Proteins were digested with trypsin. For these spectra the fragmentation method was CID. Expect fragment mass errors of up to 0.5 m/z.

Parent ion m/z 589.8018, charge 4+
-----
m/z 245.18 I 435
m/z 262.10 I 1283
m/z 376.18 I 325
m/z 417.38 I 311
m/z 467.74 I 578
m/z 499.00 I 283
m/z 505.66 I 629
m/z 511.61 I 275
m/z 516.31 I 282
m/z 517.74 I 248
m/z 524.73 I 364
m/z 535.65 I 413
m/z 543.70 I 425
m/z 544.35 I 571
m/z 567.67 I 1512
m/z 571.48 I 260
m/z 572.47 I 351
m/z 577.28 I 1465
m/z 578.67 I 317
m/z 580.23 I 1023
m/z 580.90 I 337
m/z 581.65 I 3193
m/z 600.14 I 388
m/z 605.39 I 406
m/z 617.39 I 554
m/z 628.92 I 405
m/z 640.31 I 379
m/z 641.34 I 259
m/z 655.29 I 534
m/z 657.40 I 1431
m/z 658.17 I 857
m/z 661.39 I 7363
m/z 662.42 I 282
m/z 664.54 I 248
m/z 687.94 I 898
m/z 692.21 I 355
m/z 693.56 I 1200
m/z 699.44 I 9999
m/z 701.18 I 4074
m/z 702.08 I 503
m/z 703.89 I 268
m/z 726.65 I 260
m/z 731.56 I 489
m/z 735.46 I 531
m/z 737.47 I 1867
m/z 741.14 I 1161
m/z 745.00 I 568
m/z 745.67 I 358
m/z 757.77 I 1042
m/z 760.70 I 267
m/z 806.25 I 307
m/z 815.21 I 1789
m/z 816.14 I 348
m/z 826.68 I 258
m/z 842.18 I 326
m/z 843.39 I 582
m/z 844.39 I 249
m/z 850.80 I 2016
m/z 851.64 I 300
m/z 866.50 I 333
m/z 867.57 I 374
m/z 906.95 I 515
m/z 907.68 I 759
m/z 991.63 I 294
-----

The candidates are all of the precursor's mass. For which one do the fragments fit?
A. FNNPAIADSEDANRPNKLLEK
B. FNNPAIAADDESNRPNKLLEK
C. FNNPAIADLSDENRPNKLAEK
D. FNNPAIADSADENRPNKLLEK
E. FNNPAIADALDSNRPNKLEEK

Choice C, FNNPAIADLSDENRPNKLAEK. Number of matched b and y ions: 18 for A, 17 for B, 22 for C, 18 for D and 18 for E.

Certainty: firm, 99%
Explained peaks: 699.44 [y19+++]; 661.39 [y18+++]; 701.18 [y12++]; 850.80 [y15++]; 737.47 [y20+++ or b20+++]; 815.21 [y14++]; 567.67 [y15+++]; 657.40 [b6 or y11++]; 262.10 [b2]; 757.77 [y13++]; 580.23 [b11++]; 843.39 [b8]; 544.35 [b5]; 376.18 [b3]; 844.39 [b8 isotope]